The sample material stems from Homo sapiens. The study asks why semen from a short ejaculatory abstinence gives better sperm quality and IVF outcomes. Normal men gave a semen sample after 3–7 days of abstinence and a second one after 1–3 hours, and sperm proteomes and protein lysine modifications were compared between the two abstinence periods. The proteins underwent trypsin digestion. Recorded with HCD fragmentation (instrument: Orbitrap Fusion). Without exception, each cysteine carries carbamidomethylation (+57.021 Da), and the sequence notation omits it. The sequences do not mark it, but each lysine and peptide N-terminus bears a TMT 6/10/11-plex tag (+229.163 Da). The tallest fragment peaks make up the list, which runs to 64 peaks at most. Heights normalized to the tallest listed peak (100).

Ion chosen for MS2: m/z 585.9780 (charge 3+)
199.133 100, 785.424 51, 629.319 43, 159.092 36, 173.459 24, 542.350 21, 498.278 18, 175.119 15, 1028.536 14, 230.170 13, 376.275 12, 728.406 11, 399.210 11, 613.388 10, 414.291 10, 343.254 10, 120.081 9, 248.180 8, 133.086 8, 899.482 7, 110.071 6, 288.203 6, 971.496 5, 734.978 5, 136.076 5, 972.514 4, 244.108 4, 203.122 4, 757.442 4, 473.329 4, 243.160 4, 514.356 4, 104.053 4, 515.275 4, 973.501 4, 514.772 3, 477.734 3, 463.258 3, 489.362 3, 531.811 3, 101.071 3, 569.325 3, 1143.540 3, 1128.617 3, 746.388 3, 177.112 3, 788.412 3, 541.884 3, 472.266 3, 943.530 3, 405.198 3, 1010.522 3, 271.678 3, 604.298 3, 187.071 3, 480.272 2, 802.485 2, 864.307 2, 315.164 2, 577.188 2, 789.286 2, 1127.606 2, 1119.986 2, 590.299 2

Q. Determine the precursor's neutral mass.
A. 1754.912 Da, from (m/z − 1.00728) × 3.

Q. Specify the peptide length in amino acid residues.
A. It contains 14 residues.

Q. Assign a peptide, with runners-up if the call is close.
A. LAQAN[Deamidated]GWGVMVSHR [0.99]

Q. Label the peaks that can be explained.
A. 175.119 -> y_1, 399.210 -> y_3, 498.278 -> y_4, 629.319 -> y_5, 315.164 -> y_5++, 1143.540 -> y_10, 343.254 -> b_1, 414.291 -> b_2, 542.350 -> b_3, 613.388 -> b_4, 1028.536 -> b_8, 1127.606 -> b_9, 480.272 -> y_4-H2O, 477.734 -> y_8-NH3++, 1010.522 -> b_8-H2O, 514.356 -> a_3, 187.071 -> internal AN[Deamidated], 244.108 -> internal GW, 101.071 -> Q immonium, 104.053 -> M immonium, 110.071 -> H immonium, 159.092 -> W immonium, 230.170 -> intact tag, 1128.617 -> b_9 iso1